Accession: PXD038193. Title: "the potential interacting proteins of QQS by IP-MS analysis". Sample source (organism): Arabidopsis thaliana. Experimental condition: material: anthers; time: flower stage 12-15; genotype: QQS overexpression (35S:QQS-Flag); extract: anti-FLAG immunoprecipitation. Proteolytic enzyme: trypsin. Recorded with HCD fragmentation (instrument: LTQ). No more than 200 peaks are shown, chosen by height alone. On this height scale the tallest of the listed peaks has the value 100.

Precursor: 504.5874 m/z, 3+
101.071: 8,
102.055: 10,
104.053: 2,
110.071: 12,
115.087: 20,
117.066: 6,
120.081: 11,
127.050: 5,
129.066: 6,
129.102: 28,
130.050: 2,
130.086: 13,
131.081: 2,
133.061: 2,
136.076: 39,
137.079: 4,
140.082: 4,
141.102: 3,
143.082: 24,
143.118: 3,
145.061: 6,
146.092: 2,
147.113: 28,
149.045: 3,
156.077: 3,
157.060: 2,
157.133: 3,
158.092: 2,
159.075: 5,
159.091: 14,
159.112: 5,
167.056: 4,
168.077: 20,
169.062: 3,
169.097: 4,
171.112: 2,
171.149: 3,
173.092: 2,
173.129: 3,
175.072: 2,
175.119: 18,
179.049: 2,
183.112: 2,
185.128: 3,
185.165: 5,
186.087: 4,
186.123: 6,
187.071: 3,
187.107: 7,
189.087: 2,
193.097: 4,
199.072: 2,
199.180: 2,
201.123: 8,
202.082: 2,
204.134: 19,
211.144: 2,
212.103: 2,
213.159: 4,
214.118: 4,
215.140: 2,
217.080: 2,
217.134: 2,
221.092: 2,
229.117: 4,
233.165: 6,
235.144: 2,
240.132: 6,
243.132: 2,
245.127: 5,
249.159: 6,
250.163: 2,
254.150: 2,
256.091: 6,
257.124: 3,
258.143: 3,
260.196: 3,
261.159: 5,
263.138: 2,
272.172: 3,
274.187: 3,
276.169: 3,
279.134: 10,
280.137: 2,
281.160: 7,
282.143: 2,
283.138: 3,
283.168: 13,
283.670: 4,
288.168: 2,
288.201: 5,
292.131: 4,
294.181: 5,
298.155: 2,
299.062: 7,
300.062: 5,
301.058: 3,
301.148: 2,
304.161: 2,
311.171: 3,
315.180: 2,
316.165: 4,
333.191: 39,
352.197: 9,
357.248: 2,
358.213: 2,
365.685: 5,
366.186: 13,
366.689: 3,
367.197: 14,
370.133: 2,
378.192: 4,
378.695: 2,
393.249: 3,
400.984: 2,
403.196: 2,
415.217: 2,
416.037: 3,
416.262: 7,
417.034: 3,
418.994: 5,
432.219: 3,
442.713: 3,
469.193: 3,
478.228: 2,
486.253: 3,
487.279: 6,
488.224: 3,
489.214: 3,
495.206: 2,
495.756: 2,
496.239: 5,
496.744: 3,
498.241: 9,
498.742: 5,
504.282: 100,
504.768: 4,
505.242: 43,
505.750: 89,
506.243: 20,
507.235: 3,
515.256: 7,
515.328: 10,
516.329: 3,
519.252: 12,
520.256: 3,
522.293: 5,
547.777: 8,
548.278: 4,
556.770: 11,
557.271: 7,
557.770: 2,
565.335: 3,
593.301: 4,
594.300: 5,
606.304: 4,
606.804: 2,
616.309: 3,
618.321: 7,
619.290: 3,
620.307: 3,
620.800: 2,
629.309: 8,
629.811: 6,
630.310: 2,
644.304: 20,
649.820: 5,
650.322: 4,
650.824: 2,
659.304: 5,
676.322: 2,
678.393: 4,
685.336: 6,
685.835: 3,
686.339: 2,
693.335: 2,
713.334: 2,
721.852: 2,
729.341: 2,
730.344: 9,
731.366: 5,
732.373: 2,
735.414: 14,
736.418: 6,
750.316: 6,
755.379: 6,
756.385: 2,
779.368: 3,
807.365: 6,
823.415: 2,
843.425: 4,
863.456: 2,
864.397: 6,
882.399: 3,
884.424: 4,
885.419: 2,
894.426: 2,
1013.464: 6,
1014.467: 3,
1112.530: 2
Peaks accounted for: b(2) (143.08), a(2) (115.09), y(1) (175.12), imm(H) (110.07), y(5) (519.25), y(10) 2+ (556.77), imm(E) (102.06), y(10) 2+ isotope (557.27), y(6) (618.32), y(13) 2+ (685.34), y(7) (755.38), y(9) (1013.46), a(3) (186.12), y(12) 2+ (649.82), y(7) 2+ (378.19), y(11) 2+ (606.30), y(8) (884.42), b(3) (214.12), y(12) 2+ isotope (650.32), y(4) (432.22), y(9) 2+ (507.24), y(13) 2+ isotope (685.84), y(5) isotope (520.26), b(4)-H2O (283.14), y(8) 2+ (442.71), y(9) isotope (1014.47), y(10) 2+ 2nd isotope (557.77), y(1)-NH3 (158.09), y(10) (1112.53), y(7) isotope (756.39), b(4) (301.15), y(12) 2+ 2nd isotope (650.82), y(11) 2+ isotope (606.80), y(13) 2+ 2nd isotope (686.34), b(9) (894.43), y(7) 2+ isotope (378.70), y(2) (304.16)
Rank 1: AAASVVEEHVSGAER - 99%
Mods: none
Mass error: +1.8 ppm
Share of listed intensity explained: 17%
Bond coverage: 12 of 14
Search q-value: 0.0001
Order not shown by the fragments: G12-A13